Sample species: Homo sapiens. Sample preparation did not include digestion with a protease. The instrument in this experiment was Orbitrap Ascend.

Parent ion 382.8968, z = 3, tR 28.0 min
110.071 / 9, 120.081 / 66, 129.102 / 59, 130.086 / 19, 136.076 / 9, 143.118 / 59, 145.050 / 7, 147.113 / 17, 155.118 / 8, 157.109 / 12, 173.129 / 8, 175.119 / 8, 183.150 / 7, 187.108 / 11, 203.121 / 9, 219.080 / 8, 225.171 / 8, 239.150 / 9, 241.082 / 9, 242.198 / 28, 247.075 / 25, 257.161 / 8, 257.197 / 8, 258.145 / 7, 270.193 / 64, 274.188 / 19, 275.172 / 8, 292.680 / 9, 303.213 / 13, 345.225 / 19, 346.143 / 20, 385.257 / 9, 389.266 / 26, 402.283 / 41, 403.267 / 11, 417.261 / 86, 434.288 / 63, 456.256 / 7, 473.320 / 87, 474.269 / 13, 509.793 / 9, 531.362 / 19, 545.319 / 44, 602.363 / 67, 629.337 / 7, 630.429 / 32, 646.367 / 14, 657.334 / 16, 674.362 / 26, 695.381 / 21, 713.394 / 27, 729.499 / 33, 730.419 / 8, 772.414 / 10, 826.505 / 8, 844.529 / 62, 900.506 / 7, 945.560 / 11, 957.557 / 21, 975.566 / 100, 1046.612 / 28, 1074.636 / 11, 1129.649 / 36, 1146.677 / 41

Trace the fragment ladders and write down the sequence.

Precursor (3+) at m/z 382.8968: neutral mass 1145.669 Da.

From the C-terminus, the y series, with water plus one proton (19.018) as its origin:
y1 147.113: +128.095 = K
y2 303.213: +156.100 = R
y3 402.283: +99.070 = V
y4 473.320: +71.037 = A
y5 602.363: +129.043 = E
y6 730.419: +128.056 = Q
Last y ion to MH+: 416.26 = an open gap

b series, read from the N-terminus, starting from a proton (1.007):
b2 270.193: +269.186 = tentatively L/I + R, order unknown
b3 417.261: +147.068 = F
b4 545.319: +128.058 = Q
b5 674.362: +129.043 = E

Combined: <269.186>FQEAVRK. These steps give only the mass of each gap.

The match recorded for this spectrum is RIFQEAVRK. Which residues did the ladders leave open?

269.186 = RI (calculated 269.185)
Total: 1145.667 Da calculated, 1145.669 Da from the precursor.

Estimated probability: 99%
What each peak is:
y4 473.320
b3 417.261
y5 602.363
Imm-F 120.081
b2 270.193
y1-H2O 129.102
b4 545.319
precursor 1146.677
y3 402.283
a2 242.198
y6-NH3 713.394
b5 674.362
a3 389.266
y1-NH3 130.086
y1 147.113
b5-NH3 657.334
a5 646.367
y2 303.213
y5-H2O++ 292.680
y3-NH3 385.257
y6 730.419
int(EAVR) 456.256
Probably mixed in: AVMDVVKKQK [z=3] - y2 275.172, y3 403.267, y4 531.362, y5 630.429, y6 729.499, y7 844.529, y8 975.566, y9 1074.636